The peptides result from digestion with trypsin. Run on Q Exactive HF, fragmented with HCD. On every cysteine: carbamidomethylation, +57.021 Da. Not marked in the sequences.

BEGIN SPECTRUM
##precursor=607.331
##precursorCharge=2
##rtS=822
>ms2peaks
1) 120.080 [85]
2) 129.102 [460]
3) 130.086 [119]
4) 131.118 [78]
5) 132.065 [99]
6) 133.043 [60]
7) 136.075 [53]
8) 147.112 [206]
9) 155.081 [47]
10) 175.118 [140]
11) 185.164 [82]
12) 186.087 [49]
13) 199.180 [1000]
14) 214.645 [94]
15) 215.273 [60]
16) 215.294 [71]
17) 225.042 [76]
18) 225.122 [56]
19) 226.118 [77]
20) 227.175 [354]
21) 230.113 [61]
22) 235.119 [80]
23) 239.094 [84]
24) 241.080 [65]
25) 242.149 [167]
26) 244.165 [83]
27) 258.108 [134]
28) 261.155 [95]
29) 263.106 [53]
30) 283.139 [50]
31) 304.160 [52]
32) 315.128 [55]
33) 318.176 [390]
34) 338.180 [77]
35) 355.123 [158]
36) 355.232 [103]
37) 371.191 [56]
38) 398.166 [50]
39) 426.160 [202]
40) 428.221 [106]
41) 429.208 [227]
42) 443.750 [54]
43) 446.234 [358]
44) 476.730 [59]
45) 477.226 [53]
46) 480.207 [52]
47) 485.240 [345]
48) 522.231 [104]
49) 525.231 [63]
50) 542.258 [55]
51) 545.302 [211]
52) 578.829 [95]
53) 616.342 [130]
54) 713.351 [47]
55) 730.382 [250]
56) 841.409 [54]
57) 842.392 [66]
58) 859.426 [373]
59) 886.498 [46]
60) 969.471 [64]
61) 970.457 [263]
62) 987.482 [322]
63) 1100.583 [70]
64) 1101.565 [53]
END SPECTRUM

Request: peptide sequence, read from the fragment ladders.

The uncharged mass of the precursor at m/z 607.331 (2+) is 1212.647 Da.

y ladder, read from the C-terminal end, beginning with water plus a proton (19.018):
y1 147.112: +128.094 = K
y2 261.155: +114.043 = N
y3 318.176: +57.021 = G
y4 446.234: +128.058 = Q
y5 545.302: +99.068 = V
y6 616.342: +71.040 = A
y7 730.382: +114.040 = N
y8 859.426: +129.044 = E
y9 987.482: +128.056 = Q
Final y -> MH+: 226.17 = tentatively L/I + L/I

b ions in order from the N-terminus, measured from a proton (1.007):
b2 227.175: +226.168 = tentatively L/I + L/I
b3 355.232: +128.057 = Q

From these steps alone: (226.168 Da)QENAVQGNK.

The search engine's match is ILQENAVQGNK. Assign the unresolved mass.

226.168: IL, 226.168 by calculation
Calculated mass 1212.646 Da; observed 1212.647 Da.

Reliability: firm
Peak assignments: y1-H2O 129.102, y1-NH3 130.086, y1 147.112, int NA 186.087, a2 199.180, b2 227.175, int QE-CO 230.113, int LQ 242.149, int QE 258.108, y2 261.155, int ENA 315.128, y3 318.176, b3 355.232, int LQE 371.191, y4-H2O 428.221, y4-NH3 429.208, y4 446.234, y9-H2O++ 485.240, y5 545.302, y6 616.342, y7-NH3 713.351, y7 730.382, y8-H2O 841.409, y8-NH3 842.392, y8 859.426, y9-H2O 969.471, y9-NH3 970.457, y9 987.482